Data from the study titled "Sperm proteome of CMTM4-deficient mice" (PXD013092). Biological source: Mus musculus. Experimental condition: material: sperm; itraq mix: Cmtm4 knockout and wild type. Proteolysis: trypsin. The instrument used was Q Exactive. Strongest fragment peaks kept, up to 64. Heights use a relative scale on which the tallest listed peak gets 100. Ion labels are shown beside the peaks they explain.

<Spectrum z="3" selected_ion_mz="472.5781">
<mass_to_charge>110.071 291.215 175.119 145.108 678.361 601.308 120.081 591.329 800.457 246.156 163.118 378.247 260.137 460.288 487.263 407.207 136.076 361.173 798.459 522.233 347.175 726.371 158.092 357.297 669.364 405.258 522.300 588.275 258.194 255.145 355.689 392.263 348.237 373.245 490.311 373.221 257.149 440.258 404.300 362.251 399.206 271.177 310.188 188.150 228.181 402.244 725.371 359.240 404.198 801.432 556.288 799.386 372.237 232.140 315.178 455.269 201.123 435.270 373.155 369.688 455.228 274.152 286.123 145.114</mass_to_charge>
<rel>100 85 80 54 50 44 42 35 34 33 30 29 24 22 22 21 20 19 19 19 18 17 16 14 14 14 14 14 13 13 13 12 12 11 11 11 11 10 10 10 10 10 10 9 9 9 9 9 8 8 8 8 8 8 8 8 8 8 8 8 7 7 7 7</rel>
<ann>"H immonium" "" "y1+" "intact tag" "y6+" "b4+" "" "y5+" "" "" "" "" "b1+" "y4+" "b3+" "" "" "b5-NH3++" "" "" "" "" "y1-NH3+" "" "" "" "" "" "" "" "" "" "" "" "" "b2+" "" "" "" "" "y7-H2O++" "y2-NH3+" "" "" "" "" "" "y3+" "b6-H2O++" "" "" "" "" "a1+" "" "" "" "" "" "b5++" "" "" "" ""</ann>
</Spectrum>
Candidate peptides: {"[iTRAQ4plex]-DLNNHSMTAIR": "99%"}
Mods: an iTRAQ 4-plex tag on the N-terminus; Elemental formula: C55[13C]3H98N19[15N]O19S; Matched intensity: 43%; Cleavages seen: 9 of 10; From protein: E3 ubiquitin-protein ligase MYCBP2 (Mycbp2, Q7TPH6); Organism: Mus musculus